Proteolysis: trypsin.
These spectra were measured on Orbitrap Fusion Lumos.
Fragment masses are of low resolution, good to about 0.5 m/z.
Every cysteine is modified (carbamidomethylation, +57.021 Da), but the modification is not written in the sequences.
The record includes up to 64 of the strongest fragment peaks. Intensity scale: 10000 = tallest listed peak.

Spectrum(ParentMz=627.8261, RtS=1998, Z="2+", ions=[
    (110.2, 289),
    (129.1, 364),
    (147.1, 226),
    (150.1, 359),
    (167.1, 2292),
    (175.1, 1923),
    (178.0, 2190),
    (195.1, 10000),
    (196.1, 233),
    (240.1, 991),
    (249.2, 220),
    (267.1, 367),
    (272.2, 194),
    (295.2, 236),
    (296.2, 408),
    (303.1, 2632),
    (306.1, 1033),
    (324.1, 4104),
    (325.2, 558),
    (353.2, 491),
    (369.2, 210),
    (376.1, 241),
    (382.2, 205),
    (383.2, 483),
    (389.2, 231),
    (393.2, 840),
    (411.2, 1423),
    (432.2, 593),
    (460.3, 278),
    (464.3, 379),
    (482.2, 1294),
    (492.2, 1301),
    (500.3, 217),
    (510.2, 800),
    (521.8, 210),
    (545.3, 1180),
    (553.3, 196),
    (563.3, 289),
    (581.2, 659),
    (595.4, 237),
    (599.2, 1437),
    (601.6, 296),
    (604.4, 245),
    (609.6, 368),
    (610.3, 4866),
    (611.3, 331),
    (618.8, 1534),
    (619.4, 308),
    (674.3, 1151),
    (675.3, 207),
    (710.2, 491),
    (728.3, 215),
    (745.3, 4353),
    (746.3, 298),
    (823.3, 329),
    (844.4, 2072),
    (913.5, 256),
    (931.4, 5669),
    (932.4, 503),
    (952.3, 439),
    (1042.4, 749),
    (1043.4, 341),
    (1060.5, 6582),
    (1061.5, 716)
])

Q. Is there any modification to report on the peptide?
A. No, there is none to report.

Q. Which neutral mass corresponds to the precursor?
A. Taking the proton mass 1.00728 off the m/z and then multiplying by 2 gives 1253.638 Da.

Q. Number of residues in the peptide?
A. A total of 11 residues.

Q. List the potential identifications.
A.
#1 GHESVAEIEKR (high, 99%)

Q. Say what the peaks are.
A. 195.1: b2, 1060.5: y9, 931.4: y8, 745.3: y6, 324.1: b3, 303.1: y2, 167.1: a2, 178.0: b2-17, 844.4: y7, 175.1: y1, 618.8: parent-18^2, 599.2: y10^2, 411.2: b4, 492.2: b5-18, 482.2: a5, 545.3: y4, 674.3: y5, 306.1: b3-18, 393.2: b4-18, 510.2: b5, 1061.5: y9 13C, 581.2: b6, 432.2: y3, 932.4: y8 13C, 710.2: b7, 383.2: a4, 952.3: b9, 296.2: a3, 823.3: b8, 746.3: y6 13C, 563.3: b6-18, 913.5: y8-18, 728.3: y6-17, 675.3: y5 13C, 553.3: a6

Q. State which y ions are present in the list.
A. y1, y2, y3, y4, y5, y6, y7, y8, y9 and y10.

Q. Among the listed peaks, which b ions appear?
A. b2, b3, b4, b5, b6, b7, b8 and b9.